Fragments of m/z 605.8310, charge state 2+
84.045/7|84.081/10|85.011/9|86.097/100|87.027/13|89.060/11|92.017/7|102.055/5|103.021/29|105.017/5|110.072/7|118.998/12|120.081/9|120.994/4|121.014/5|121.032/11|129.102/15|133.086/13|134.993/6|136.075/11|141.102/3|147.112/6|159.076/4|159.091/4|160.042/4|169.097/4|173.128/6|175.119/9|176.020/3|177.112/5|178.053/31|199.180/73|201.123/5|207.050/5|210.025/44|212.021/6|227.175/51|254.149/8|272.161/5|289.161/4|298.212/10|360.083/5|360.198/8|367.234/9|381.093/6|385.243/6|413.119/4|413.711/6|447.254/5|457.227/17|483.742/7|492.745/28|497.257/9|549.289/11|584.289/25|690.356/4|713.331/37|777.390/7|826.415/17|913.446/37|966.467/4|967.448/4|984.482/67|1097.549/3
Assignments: y1 +R (175.119), y2 +N (289.161), y3 +A (360.198), y4 +H (497.257), y5 +S (584.289), y6 +E (713.331), y7 +I (826.415), y7^2 (413.711), y8 +S (913.446), y8^2 (457.227), y9 +A (984.482), y9^2 (492.745), y10^2 +L (549.289), b2 +LL (227.175), b3 +A (298.212), b4 +S (385.243), y9-18 (966.467), y9-17 (967.448), y9-18^2 (483.742), b4-18 (367.234), a2 (199.180), internal AS (159.076), internal SI-28 (173.128), internal SI (201.123), internal LAS-18 (254.149), internal LAS (272.161), imm E-18 (84.045), imm L/I (86.097), imm E (102.055), imm H (110.072)
Potential peptides: {"LLASIESHANR": "confident, 99%"}
Modifications: none; Elemental formula: C51H87N17O17; Calculated mass: 1209.6466 Da; Matched intensity: 65%; Bond coverage: 10 of 10; Stretches of unproven order: none

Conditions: The sample comes from Nicotiana benthamiana. The sample: material: leaves; extract: immunoprecipitation. Enzyme used for proteolysis: trypsin. Note that the instrument was Q Exactive.